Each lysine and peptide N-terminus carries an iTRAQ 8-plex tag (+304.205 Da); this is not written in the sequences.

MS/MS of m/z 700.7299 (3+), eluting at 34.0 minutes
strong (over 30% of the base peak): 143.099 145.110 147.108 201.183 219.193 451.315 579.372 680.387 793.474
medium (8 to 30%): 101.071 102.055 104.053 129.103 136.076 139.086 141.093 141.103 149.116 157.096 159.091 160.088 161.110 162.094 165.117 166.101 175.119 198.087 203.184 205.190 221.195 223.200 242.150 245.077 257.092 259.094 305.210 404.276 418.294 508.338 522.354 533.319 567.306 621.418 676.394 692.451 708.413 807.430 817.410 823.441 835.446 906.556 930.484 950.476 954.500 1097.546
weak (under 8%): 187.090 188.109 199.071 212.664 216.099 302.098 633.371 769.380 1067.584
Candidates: {"VEFLIQSGVDEGAK": 0.99}
Modified residues: only the fixed ones; Molecular formula: C80[13C]14H154N22[15N]2O29; Calculated monoisotopic mass: 2099.1724 Da; Bonds covered: 10 of 13; Protein's organism: Acanthochromis polyacanthus; Measured neutral mass: 2099.168 Da; Order not shown by the fragments: Q6-V9
Interpreted peaks: y1 (451.315), b4 (793.474), b3 (680.387), y3 (579.372), intact tag (305.210), b5 (906.556), b2 (533.319), b1 (404.276), y5 (823.441), y2 (522.354), immonium Q (101.071), y4 (708.413), immonium E (102.055), internal-DEG (302.098)

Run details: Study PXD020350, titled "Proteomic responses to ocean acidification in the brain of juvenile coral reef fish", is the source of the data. Sample origin: Acanthochromis polyacanthus. Conditions of this sample: material: whole brain; time: juvenile, 5 weeks old; extract: protein, tryptic peptides, SCX fractionated; mixed channels: control and elevated CO2 (short-term, long-term, inter-generational) for sensitive and tolerant parental phenotypes. Proteolysis was carried out with trypsin. Instrument for these spectra: Q Exactive HF.